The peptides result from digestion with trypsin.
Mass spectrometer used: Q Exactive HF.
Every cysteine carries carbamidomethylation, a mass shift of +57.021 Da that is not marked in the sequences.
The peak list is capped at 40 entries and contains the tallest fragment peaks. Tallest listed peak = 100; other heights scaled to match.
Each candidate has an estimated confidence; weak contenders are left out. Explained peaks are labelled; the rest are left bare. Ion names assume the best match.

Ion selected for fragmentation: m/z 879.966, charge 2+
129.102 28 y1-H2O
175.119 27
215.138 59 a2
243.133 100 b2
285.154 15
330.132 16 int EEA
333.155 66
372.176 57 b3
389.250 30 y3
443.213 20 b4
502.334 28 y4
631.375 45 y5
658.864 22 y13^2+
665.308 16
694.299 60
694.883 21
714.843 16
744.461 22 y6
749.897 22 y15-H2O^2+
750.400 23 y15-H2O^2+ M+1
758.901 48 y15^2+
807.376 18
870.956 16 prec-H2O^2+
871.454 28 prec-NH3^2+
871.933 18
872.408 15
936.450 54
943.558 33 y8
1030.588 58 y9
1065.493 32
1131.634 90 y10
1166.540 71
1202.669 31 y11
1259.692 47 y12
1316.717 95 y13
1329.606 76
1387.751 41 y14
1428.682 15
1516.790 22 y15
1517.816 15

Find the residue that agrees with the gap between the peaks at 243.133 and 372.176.
Peak-to-peak difference 129.043; matches glutamate (E), residue mass 129.043.

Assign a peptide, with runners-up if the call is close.
LEEAGGATSAQIELNKK 0.99
Further peaks fit a co-eluting peptide: FGQVYTEGGKPSGYDR (2+), giving y1 at 175.119 | b3 at 333.155 | y9 at 936.450 | y10 at 1065.493 | y11 at 1166.540 | y12 at 1329.606 | y13 at 1428.682